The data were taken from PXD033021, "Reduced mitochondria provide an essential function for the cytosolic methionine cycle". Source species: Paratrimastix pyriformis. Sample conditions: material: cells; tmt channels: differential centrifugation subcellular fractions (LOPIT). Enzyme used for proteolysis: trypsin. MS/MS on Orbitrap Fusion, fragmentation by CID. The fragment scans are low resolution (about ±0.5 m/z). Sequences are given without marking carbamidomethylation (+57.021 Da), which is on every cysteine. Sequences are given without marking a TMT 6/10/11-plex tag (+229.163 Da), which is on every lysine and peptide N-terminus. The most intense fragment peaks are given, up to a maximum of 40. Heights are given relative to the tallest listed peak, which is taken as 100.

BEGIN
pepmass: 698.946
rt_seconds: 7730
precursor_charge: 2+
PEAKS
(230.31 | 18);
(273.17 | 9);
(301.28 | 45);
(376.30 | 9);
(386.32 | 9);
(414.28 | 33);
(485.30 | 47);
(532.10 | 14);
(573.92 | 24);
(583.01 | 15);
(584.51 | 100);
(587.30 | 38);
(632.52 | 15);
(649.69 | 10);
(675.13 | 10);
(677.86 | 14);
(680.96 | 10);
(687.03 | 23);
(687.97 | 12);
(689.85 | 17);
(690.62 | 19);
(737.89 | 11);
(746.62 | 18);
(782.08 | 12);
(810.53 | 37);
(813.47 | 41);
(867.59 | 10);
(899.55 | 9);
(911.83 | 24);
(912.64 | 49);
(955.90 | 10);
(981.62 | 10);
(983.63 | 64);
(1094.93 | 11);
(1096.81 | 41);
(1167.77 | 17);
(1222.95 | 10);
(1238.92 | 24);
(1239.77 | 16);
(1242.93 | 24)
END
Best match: AIAVILGNLQR
Probability: 0.99
PTMs: only the fixed ones | Calculated mass: 1395.8765 Da | Protein match: Uncharacterized protein (PAPYR_10876, A0ABQ8UC81) | Taxon: Paratrimastix pyriformis | Stretches of unproven order: L9-R11
Marked peaks:
b4: 584.51
y9: 983.63
y8: 912.64
b3: 485.30
b1: 301.28
y10: 1096.81
y7: 813.47
y5: 587.30
b6: 810.53
b2: 414.28
prec-H2O²⁺: 689.85
b7: 867.59
b8: 981.62
a1: 273.17
a2: 386.32